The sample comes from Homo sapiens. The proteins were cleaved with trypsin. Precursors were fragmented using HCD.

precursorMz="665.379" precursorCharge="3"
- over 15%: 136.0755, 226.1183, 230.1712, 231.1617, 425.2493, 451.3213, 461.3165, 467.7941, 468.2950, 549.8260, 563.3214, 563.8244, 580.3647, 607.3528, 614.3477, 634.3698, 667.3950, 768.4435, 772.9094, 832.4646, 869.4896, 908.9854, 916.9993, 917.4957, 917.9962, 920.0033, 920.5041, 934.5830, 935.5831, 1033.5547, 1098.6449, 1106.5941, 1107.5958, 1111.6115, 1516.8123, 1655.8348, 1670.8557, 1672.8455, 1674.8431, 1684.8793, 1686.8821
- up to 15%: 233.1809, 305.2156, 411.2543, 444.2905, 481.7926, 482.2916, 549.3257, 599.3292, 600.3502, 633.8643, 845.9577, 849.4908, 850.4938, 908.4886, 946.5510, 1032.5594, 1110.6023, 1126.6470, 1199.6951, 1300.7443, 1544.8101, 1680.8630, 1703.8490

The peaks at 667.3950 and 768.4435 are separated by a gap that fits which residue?
A gap of 101.0485 fits threonine (T), residue mass 101.0477.

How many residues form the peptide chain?
11 residues long.

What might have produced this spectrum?
(+304.21)-RYPQIYTTSEK(+304.21) (0.99)

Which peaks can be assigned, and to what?
136.0755 immonium Y, 231.1617 b1++, 305.2156 whole tag, 425.2493 b4++, 451.3213 y1, 461.3165 b1, 481.7926 b5++, 482.2916 b5++ 13C, 563.3214 b6++, 563.8244 b6++ 13C, 580.3647 y2, 607.3528 b2-NH3, 667.3950 y3, 768.4435 y4, 832.4646 b4-NH3, 849.4908 b4, 869.4896 y5, 1032.5594 y6, 1033.5547 y6 13C

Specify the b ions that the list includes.
b1, b4, b5 and b6.

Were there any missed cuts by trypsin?
After R1; 1 in total.

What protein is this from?
ATPase family AAA domain-containing protein 2 (ATAD2, Q6PL18), residues 654 to 664.